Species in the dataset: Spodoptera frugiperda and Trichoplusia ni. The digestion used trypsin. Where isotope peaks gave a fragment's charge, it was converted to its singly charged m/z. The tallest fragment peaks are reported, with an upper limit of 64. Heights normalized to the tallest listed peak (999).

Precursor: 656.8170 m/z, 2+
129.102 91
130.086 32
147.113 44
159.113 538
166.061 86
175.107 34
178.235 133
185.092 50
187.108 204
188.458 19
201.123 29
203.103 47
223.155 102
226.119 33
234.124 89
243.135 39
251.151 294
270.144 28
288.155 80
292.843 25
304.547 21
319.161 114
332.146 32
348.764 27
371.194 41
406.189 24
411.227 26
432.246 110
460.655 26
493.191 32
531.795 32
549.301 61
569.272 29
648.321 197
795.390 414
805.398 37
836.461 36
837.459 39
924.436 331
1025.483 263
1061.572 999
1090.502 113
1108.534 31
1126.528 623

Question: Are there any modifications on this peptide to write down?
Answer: No reportable modification.

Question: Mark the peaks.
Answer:
mz,ion
129.102,y1-H2O
130.086,y1-NH3
147.113,y1
159.113,a2
175.107,internal-TT-CO
185.092,internal-TT-H2O
187.108,b2
201.123,internal-VT
203.103,internal-TT
243.135,internal-EI
270.144,b3-H2O
288.155,b3
319.161,y3
332.146,internal-TTE
371.194,b4-H2O
432.246,y4
493.191,internal-EFSE
648.321,y6
795.390,y7
924.436,y8
1025.483,y9
1126.528,y10

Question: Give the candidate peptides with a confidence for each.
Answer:
* SVTTEFSEIGDK [near certain, 99%]

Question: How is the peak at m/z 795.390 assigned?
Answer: Ion y7 is the peak at m/z 795.390: the last 7 residues (FSEIGDK), charge 1+.

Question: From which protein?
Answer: Leucine-rich repeat-containing protein DDB_G0290503 isoform X1 (LOC113509037, A0A7E5X4E8, Trichoplusia ni), residues 18 to 29.

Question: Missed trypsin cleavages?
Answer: Missed cleavages: none.